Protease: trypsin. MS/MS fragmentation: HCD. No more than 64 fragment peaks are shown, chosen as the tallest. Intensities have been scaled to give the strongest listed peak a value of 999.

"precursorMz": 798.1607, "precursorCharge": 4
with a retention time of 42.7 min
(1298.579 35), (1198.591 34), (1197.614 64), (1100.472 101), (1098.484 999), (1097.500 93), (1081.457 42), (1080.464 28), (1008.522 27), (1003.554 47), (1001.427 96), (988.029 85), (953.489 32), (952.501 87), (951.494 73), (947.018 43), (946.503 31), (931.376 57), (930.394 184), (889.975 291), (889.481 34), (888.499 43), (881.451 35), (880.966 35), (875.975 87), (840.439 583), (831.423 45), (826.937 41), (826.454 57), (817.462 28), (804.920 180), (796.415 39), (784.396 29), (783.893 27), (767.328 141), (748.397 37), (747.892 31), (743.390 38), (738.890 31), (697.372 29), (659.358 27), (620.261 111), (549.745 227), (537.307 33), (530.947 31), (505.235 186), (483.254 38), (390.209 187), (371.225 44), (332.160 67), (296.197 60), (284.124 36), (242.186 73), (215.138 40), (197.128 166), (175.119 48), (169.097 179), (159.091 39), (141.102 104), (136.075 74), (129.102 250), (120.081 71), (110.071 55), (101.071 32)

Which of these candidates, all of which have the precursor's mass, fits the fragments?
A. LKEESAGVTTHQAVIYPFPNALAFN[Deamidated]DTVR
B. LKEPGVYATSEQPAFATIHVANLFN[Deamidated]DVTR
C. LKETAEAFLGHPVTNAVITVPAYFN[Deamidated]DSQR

Answer C: LKETAEAFLGHPVTNAVITVPAYFN[Deamidated]DSQR. Tally of matched b and y ions: 3 for A, 4 for B and 21 for C.

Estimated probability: 99%
Fragment matches:
101.07	immonium Q
110.07	immonium H
120.08	immonium F
136.08	immonium Y
141.10	int. PA-CO
169.10	int. PA
175.12	y1
197.13	int. PV
215.14	int. IT
242.19	b2
332.16	int. PAY
371.23	b3
390.21	y3
483.25	int. PVTNA
505.24	y4
549.75	y9(2+)
620.26	y5
697.37	b13(2+)
738.89	b14-H2O(2+)
743.39	b7
747.89	b14(2+)
748.40	b14(2+)+i
767.33	y6
796.42	b15-NH3(2+)
804.92	b15(2+)
831.42	b16-H2O(2+)
840.44	b16(2+)
880.97	b17-H2O(2+)
881.45	b17-NH3(2+)
889.98	b17(2+)
930.39	y7
946.50	b18(2+)
988.03	b19-H2O(2+)
1001.43	y8
1003.55	b9
1080.46	y9-H2O
1081.46	y9-NH3
1098.48	y9
1197.61	b11
1298.58	y11